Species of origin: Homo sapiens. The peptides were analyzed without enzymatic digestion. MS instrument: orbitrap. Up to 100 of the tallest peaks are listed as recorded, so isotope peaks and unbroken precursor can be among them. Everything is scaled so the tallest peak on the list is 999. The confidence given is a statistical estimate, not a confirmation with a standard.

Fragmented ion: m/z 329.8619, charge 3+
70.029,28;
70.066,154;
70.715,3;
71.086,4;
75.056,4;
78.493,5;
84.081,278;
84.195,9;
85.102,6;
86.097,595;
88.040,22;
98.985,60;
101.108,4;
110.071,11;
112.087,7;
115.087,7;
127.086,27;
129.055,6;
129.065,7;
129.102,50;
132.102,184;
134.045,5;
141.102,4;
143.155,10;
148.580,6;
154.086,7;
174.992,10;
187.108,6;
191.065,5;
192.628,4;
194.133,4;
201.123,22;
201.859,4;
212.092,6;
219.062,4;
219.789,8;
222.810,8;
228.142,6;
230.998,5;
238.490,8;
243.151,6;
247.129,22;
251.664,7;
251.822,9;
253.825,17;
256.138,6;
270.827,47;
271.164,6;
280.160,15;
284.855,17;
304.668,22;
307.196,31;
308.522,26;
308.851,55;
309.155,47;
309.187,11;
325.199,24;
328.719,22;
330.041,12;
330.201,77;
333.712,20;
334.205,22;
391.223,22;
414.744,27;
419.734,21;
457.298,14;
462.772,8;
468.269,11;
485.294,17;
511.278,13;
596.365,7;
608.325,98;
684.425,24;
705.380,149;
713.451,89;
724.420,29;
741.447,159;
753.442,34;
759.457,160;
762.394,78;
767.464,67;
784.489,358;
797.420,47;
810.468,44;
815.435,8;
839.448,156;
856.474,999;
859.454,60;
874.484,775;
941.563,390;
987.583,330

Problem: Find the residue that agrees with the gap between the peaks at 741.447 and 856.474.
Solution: Gap of 115.027 observed, consistent with residue mass 115.027 for aspartate (D).

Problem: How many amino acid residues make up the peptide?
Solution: Peptide length = 9 residues.

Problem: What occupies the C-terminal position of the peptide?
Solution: Residue: leucine or isoleucine (L/I).

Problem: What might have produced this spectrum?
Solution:
* RARTKAGDL [confident, 99%]

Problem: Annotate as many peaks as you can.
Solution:
ion	m/z
immonium K-NH3	84.08
immonium L/I	86.10
immonium D	88.04
immonium K	101.11
immonium R-NH3	112.09
y1	132.10
b3++	192.63
b4++	243.15
y2	247.13
b5++	307.20
b6-H2O++	333.71
b6-NH3++	334.21
b8-H2O++	419.73
a4	457.30
b4-NH3	468.27
b4	485.29
b5-NH3	596.37
b6	684.43
a7	713.45
b7-NH3	724.42
b7	741.45
b8-NH3	839.45
b8	856.47